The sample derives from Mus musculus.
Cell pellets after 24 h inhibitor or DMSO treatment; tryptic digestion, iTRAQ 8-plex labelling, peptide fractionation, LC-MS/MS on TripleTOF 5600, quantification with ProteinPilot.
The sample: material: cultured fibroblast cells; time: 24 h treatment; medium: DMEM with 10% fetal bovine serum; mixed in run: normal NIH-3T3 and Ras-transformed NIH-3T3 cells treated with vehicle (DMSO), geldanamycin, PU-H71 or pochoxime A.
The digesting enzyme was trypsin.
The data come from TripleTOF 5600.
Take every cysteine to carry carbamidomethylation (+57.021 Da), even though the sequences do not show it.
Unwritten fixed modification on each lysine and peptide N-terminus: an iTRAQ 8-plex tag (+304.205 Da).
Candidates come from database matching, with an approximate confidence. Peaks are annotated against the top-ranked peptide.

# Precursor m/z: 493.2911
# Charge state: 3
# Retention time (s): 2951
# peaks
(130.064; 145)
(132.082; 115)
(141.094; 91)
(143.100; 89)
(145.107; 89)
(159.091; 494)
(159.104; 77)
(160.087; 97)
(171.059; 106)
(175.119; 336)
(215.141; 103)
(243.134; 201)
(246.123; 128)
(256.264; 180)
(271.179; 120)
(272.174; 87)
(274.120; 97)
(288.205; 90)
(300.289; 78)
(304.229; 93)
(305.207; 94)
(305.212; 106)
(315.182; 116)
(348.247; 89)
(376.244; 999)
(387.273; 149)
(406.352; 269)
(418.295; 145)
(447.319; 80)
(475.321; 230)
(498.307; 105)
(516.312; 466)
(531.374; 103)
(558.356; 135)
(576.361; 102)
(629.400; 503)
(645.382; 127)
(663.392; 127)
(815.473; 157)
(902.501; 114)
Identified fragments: {"immonium W": 159.091, "y1": 175.119, "internal LE": 243.134, "internal SW-CO": 246.123, "y2-NH3": 271.179, "internal SW": 274.120, "y2": 288.205, "whole tag": 305.212, "b1": 376.244, "y3": 387.273, "a2": 447.319, "b2": 475.321, "y4-H2O": 498.307, "y4": 516.312, "b3-H2O": 558.356, "b3": 576.361, "y5": 629.400, "b4-H2O": 645.382, "b4": 663.392, "y6": 815.473, "y7": 902.501}
Proposed sequence: AVTSWLEVLR (almost certain, 99%)
Mods: only the fixed ones; Formula: C61[13C]7H112N17[15N]O18; Precursor mass error: -6.2 ppm; Share of listed intensity explained: 69%; Bonds covered: 9 of 9; Species: Mus musculus; Residues the ladder does not order: none